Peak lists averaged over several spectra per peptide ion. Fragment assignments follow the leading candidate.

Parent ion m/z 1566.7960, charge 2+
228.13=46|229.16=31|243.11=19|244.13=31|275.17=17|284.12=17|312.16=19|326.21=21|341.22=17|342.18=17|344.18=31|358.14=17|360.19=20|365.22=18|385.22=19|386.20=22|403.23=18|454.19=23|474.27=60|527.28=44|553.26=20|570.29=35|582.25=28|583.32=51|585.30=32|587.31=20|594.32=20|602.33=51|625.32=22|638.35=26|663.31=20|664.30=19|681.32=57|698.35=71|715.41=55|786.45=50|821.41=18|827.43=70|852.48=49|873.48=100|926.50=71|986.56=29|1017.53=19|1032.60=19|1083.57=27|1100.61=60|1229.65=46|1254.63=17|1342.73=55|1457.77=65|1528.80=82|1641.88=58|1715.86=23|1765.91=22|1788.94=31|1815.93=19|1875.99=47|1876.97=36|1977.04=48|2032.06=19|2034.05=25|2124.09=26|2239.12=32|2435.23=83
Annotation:
y2 275.17
y3 403.23
y4 474.27
y5 602.33
y6 715.41
y7 786.45
y8 873.48
y9 986.56
y10 1100.61
y11 1229.65
y12 1342.73
y13 1457.77
y14 1528.80
y15 1641.88
y16 1788.94
y17 1875.99
y18 1977.04
y19 2124.09
y20 2239.12
y22 2435.23
b2 228.13
b3 341.22
b5 570.29
b6 698.35
y3-18 385.22
y3-17 386.20
y5-17 585.30
y10-17 1083.57
b5-17 553.26
b6-17 681.32
internal NQ 243.11
internal PVD 312.16
internal DNQ 358.14
y17 isotope 1876.97
Assignment: VQLDNQPVDFTSFLADLENLSALQAQQK
Reliability: high, 99%
Modifications: none
Share of listed intensity explained: 64%
Bond coverage: 23 of 27
Taxon: Escherichia coli
Stretches of unproven order: V1-Q2, D4-N5, P7-V8, Q27-K28

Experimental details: The sample is from Escherichia coli. Fragmented by HCD.